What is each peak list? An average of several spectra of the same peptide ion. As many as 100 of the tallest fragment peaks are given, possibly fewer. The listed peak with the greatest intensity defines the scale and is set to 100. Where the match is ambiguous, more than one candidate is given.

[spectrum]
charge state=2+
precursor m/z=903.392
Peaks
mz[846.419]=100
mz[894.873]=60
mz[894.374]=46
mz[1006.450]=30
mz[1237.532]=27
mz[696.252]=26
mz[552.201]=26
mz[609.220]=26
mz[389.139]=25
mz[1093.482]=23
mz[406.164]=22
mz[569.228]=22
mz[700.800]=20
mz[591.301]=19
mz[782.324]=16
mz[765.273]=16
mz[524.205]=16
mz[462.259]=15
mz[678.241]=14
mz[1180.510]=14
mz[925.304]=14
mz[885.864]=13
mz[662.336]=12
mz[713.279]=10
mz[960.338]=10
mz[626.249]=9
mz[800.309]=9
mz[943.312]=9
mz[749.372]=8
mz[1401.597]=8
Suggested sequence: QNYYGSSC[Carbamidomethyl]PSAESTVR (99%)
Calculated monoisotopic mass: 1804.7686 Da
Matched intensity: 88%
Residues the ladder does not order: Q1-N2, S13-R16
Assigned peaks: 389.139 (b3-NH3) | 406.164 (b3) | 462.259 (y4) | 552.201 (b4-NH3) | 569.228 (b4) | 591.301 (y5) | 609.220 (b5-NH3) | 626.249 (b5) | 662.336 (y6) | 696.252 (b6-NH3) | 700.800 (y13^2) | 713.279 (b6) | 749.372 (y7) | 782.324 (y14^2) | 800.309 (b7) | 846.419 (y8) | 894.374 (p-H2O^2) | 894.873 (p-NH3^2) | 943.312 (b8-NH3) | 960.338 (b8) | 1006.450 (y9) | 1093.482 (y10) | 1180.510 (y11) | 1237.532 (y12)

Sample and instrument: The analysed material came from Zea mays. Spectra were acquired by CID fragmentation.